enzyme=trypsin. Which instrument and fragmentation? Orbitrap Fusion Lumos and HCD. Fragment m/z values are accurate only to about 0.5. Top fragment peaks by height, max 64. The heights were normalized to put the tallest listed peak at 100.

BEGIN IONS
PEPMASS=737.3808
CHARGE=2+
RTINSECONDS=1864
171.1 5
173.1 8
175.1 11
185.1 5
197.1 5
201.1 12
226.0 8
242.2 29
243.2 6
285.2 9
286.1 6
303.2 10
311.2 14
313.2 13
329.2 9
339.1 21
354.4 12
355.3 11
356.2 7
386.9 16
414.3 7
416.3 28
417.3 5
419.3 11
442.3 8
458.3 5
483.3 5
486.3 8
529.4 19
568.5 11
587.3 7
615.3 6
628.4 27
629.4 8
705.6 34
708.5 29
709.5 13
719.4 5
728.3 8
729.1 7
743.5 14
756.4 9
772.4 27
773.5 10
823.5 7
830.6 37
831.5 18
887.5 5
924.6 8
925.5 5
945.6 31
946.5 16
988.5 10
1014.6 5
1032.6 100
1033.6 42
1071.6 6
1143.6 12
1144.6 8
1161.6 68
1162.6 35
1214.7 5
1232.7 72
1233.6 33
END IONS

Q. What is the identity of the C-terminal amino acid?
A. That is arginine (R).

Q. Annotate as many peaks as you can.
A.
175.1  y1 +R
303.2  y2 +Q
416.3  y3 +L
529.4  y4 +I
628.4  y5 +V
743.5  y6 +D
830.6  y7 +S
945.6  y8 +D
1032.6  y9 +S
1161.6  y10 +E
1232.7  y11 +A
242.2  b3 +AGI
313.2  b4 +A
442.3  b5 +E
1014.6  y9-18
1214.7  y11-18
414.3  a5
285.2  a4 or y2-18
1143.6  y10-18 or a12
417.3  y3+i
629.4  y5+i
831.5  y7+i
946.5  y8+i
1033.6  y9+i
1162.6  y10+i
1233.6  y11+i

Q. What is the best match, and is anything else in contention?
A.
* AGIAESDSDVILQR 99%

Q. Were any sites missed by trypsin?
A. No, none.

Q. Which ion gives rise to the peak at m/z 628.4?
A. For m/z 628.4, the assignment is y5: the last 5 residues (VILQR), charge 1+.

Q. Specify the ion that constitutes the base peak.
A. The peak at m/z 1032.6 is assigned to y9, which represents the last 9 residues (SDSDVILQR), charge 1+.

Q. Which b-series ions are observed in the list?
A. b3, b4 and b5.